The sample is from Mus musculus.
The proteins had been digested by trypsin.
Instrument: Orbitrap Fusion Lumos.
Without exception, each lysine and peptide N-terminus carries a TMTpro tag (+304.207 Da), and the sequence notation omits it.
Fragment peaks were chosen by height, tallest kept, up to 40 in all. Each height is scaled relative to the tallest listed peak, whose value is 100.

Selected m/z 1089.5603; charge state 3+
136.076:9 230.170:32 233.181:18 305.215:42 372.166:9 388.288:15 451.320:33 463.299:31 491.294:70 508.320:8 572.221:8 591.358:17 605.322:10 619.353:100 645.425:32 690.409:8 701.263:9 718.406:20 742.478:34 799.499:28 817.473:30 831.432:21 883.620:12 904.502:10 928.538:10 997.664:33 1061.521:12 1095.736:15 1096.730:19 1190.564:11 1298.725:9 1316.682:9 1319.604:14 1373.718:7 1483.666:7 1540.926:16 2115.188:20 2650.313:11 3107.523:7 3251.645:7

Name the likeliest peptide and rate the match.
  WQPDTEEEYEDSSGNVVNKK, 99%

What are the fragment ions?
136.076 Imm-Y, 305.215 whole tag, 451.320 y1, 463.299 a1, 491.294 b1, 572.221 int(PDTEE), 591.358 a2, 619.353 b2, 701.263 int(PDTEEE), 831.432 b4, 883.620 y2, 997.664 y3, 1061.521 b6, 1096.730 y4, 1190.564 b7, 1319.604 b8, 1540.926 y9

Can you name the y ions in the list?
y1, y2, y3, y4 and y9.